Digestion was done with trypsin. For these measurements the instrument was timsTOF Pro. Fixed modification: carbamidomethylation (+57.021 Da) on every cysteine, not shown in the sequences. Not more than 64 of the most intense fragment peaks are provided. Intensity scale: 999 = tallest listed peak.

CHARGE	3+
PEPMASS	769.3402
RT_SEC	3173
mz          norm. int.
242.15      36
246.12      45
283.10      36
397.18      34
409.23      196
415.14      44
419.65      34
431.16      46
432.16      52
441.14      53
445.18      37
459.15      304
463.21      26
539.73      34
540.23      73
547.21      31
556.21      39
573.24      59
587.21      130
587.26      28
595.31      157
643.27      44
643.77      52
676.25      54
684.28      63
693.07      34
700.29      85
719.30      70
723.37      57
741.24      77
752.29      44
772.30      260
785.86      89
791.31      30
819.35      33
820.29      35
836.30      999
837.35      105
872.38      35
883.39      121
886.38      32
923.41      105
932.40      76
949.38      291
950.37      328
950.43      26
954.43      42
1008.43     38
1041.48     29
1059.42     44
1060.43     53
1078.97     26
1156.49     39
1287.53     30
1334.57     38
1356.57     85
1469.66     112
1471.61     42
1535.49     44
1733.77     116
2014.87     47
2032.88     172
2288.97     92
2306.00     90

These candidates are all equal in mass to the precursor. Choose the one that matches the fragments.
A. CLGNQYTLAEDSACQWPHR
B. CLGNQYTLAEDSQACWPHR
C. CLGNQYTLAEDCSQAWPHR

Answer: A

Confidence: 0.99
Assigned peaks:
246.12,a(2)
409.23,y(3)
445.18,b(4)
556.21,b(5)-NH3
573.24,b(5)
595.31,y(4)
643.27,y(10)^2+
643.77,y(10)^2+ M+1
723.37,y(5)
785.86,y(13)^2+
819.35,b(7)-H2O
837.35,b(7)
883.39,y(6)
950.43,b(8)
954.43,y(7)
1008.43,y(17)-NH3^2+
1041.48,y(8)
1156.49,y(9)
1334.57,b(12)-H2O
1356.57,y(11)
1469.66,y(12)
1733.77,y(14)
2014.87,y(17)-H2O
2032.88,y(17)
2306.00,precursor